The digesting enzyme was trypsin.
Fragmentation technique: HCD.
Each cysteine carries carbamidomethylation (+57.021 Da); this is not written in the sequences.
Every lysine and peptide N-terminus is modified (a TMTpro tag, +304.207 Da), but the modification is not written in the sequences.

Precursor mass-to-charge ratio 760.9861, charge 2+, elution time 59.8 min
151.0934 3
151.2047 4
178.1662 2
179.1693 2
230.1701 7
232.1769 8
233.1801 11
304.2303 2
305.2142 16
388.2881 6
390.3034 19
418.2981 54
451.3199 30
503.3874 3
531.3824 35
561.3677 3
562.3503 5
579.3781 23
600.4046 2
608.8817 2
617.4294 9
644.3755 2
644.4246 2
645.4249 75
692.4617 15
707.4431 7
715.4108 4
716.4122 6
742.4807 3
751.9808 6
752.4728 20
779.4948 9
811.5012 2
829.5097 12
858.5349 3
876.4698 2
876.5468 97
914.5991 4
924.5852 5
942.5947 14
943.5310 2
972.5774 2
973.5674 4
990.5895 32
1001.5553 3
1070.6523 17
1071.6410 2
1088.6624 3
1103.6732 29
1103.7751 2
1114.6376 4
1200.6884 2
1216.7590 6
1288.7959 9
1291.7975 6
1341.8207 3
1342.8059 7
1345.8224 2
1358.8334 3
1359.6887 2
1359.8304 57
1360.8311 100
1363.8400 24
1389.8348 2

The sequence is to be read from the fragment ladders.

The precursor at m/z 760.9861, charge 2+, has a neutral mass of 1519.958 Da.

Stepping through the y ions from the C-terminus, beginning from water plus a proton (19.018):
y1 451.3199: +432.3021 = K(+304.21)
y2 579.3781: +128.0582 = Q
y3 692.4617: +113.0836 = L/I
y4 779.4948: +87.0331 = S
y5 876.5468: +97.0520 = P
y6 990.5895: +114.0427 = N
y7 1103.6732: +113.0837 = L/I
Last y ion to whole peptide (MH+): 417.29 = L/I with the terminal +304.21

b fragments, read from the N-terminus, starting with one proton (1.007):
b1 418.2981: +417.2908 = L/I with the terminal +304.21
b2 531.3824: +113.0843 = L/I
b3 645.4249: +114.0425 = N
b4 742.4807: +97.0558 = P
b5 829.5097: +87.0290 = S
b6 942.5947: +113.0850 = L/I
b7 1070.6523: +128.0576 = Q
Remainder from the last b ion to MH+ minus water: 432.30 = K(+304.21)

The matched sequence, LLNPSLQK, has a theoretical mass of 1519.958 Da. The steps do not tell L from I, so the letters chosen there are not shown by the ladders.

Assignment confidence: 0.99
Fragment annotation: {"cleaved tag": 305.2142, "a1": 390.3034, "b1": 418.2981, "y1": 451.3199, "a2": 503.3874, "b2": 531.3824, "y2-H2O": 561.3677, "y2-NH3": 562.3503, "y2": 579.3781, "a3": 617.4294, "b3": 645.4249, "y3": 692.4617, "b4": 742.4807, "parent-H2O^2": 751.9808, "parent-NH3^2": 752.4728, "y4": 779.4948, "b5-H2O": 811.5012, "b5": 829.5097, "y5-H2O": 858.5349, "y5": 876.5468, "a6": 914.5991, "b6-H2O": 924.5852, "b6": 942.5947, "y6-H2O": 972.5774, "y6-NH3": 973.5674, "y6": 990.5895, "b7": 1070.6523, "y7": 1103.6732}